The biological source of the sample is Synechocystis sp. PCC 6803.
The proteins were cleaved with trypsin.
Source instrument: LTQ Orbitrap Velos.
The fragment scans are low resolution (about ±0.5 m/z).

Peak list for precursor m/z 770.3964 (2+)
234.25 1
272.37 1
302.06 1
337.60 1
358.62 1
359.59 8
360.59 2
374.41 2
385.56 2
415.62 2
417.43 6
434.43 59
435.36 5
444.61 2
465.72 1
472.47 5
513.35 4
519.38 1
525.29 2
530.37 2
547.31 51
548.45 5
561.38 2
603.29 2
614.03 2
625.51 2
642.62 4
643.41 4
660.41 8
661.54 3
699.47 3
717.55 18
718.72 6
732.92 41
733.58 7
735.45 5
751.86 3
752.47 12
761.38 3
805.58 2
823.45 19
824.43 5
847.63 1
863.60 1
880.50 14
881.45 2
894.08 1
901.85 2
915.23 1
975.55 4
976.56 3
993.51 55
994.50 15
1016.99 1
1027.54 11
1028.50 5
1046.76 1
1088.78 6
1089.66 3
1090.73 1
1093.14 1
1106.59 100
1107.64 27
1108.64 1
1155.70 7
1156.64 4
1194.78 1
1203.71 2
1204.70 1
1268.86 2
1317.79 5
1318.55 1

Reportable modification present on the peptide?
None.

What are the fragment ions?
434.43 y4, 547.31 y5 +L, 717.55 y7 +GL, 1027.54 y9 +FY, 1155.70 y10 +Q, 513.35 b5, 823.45 b7 +FY, 993.51 b9 +GL, 1106.59 b10 +L, 1203.71 b11 +P, 1317.79 b12 +N, 699.47 y7-H2O, 805.58 b7-H2O, 975.55 b9-H2O, 880.50 y8 or b8, 761.38 precursor-H2O²⁺, 435.36 y4 M+1, 548.45 y5 M+1, 718.72 y7 M+1, 824.43 b7 M+1, 994.50 b9 M+1, 1028.50 y9 M+1, 1107.64 b10 M+1, 1156.64 y10 M+1, 1204.70 b11 M+1

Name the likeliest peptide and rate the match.
DGVLQFYGLLPNFG [0.99]

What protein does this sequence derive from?
NAD(P)H-quinone oxidoreductase chain 5 (ndhF, Q55429), residues 467 to 480.

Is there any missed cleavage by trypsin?
No.

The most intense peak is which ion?
The peak at m/z 1106.59 is assigned to b10, which represents the first 10 residues (DGVLQFYGLL), charge 1+.

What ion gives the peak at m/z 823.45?
The annotation at m/z 823.45 is b7, which stands for the first 7 residues (DGVLQFY), charge 1+.